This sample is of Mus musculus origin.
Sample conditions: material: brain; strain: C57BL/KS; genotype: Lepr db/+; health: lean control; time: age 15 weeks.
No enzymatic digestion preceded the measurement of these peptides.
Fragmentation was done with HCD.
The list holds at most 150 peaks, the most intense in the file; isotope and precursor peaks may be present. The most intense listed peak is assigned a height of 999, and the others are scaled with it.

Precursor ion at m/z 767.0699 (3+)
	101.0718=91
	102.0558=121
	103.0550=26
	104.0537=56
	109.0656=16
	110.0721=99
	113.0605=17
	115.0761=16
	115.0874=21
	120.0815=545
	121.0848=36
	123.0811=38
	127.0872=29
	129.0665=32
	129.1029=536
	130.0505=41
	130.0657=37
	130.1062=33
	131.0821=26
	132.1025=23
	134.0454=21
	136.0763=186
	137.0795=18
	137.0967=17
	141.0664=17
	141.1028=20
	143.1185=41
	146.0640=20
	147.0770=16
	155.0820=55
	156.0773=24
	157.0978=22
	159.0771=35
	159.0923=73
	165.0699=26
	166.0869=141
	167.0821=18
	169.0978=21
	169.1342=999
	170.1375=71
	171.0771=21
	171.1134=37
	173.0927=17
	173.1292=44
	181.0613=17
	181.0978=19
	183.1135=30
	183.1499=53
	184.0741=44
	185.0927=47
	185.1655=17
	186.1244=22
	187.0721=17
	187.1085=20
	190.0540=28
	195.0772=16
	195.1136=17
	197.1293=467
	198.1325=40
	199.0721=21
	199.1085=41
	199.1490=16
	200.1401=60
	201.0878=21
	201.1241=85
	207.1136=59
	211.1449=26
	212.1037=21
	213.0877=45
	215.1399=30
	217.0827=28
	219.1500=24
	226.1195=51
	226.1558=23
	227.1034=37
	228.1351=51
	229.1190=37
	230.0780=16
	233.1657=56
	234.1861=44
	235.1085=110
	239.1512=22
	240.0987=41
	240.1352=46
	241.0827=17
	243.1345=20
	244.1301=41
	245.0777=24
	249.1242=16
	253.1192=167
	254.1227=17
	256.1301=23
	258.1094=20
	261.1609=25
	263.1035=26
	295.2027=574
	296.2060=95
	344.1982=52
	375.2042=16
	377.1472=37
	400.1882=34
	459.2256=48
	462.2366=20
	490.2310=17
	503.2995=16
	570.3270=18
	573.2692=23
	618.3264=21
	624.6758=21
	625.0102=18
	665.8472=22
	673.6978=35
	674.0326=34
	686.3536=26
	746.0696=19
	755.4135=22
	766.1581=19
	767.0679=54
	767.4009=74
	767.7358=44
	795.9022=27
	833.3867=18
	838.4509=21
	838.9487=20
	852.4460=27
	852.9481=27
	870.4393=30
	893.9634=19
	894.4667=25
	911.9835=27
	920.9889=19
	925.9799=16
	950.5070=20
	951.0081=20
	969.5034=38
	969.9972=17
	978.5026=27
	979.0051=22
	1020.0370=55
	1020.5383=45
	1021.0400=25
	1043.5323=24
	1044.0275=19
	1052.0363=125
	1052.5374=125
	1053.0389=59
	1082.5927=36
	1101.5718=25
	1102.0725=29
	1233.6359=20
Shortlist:
* PVFDNLM(ox)QQKLVDKNIFSF	99%
Formula: C106H163N25O30S
Monoisotopic mass: 2298.1718 Da
Precursor error: +7.0 ppm
Bonds covered: 15 of 18
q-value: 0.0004
Order not shown by the fragments: Q8-K10, K14-N15
Peak identities: 101.0718 (immonium Q), 104.0537 (immonium M), 120.0815 (immonium F), 121.0848 (immonium F M+1), 166.0869 (y1), 169.1342 (a2), 170.1375 (a2 M+1), 197.1293 (b2), 198.1325 (b2 M+1), 200.1401 (internal-NL-28), 228.1351 (internal-NL), 230.0780 (internal-DN), 233.1657 (internal-IF-28), 235.1085 (y2-18), 244.1301 (internal-DK), 253.1192 (y2), 254.1227 (y2 M+1), 261.1609 (internal-IF), 263.1035 (internal-FD), 344.1982 (b3), 375.2042 (internal-NIF), 377.1472 (internal-FDN), 400.1882 (y3), 459.2256 (b4), 462.2366 (internal-NIFS), 490.2310 (internal-FDNL), 503.2995 (internal-KNIF), 573.2692 (b5), 665.8472 (b11^2), 686.3536 (b6), 755.4135 (y6), 767.0679 (parent^3), 767.4009 (parent^3 M+1), 767.7358 (parent^3 M+2), 833.3867 (b7), 870.4393 (y7), 893.9634 (b15^2), 894.4667 (b15^2 M+1), 911.9835 (y15-18^2), 920.9889 (y15^2), 950.5070 (b16^2), 951.0081 (b16^2 M+1), 969.5034 (y8), 978.5026 (y16^2), 979.0051 (y16^2 M+1), 1020.0370 (y17-64^2), 1020.5383 (y17-64^2 M+1), 1021.0400 (y17-64^2 M+2), 1043.5323 (y17-17^2), 1044.0275 (y17-17^2 M+1), 1052.0363 (y17^2), 1052.5374 (y17^2 M+1), 1053.0389 (y17^2 M+2), 1082.5927 (y9), 1101.5718 (y18^2), 1102.0725 (y18^2 M+1)